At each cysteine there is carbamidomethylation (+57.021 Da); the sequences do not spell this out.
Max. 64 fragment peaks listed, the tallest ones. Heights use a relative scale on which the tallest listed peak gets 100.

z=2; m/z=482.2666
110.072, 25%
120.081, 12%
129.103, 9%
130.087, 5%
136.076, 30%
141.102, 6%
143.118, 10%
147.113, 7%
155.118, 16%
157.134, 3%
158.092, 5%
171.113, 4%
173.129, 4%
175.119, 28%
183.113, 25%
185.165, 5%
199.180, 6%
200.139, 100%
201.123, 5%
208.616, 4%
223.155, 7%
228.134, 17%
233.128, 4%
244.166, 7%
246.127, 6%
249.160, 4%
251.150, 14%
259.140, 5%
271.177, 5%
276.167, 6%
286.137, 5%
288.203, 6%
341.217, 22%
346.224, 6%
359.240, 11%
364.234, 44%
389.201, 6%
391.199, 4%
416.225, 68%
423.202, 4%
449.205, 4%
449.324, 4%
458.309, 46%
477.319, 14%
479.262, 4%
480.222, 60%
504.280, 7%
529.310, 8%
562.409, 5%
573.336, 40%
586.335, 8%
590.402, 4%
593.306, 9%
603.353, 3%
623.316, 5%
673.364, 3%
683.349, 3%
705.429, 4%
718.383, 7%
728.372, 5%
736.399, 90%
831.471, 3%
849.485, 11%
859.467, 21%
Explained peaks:
175.119	y1 +R
288.203	y2 +I
359.240	y3 +A
458.309	y4 +V
573.336	y5 +D
736.399	y6 +Y
849.485	y7 +L
228.134	b2 +NL
391.199	b3 +Y
158.092	y1-NH3
271.177	y2-NH3
718.383	y6-H2O
831.471	y7-H2O
200.139	a2
143.118	int(VA-CO)
171.113	int(VA)
286.137	int(DVA)
449.205	int(YDVA)
136.076	Imm-Y
First choice: NLYDVAIR (prob. 0.99)
Modified residues: none | Calculated mass: 962.5185 Da | Precursor mass error: +0.1 ppm | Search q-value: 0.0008 | Measured neutral mass: 962.519 Da | Residues the ladder does not order: none

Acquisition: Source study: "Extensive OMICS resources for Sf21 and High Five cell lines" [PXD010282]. The study's record names Spodoptera frugiperda and Trichoplusia ni. Sample details: strain: Sf21; material: cells; extract: tryptic peptides, high pH reversed-phase prefractionated; method: MaxQuant Andromeda peak list, HCD FTMS. The sample was digested using trypsin. Charge deconvolution was applied to those fragments whose charge was readable.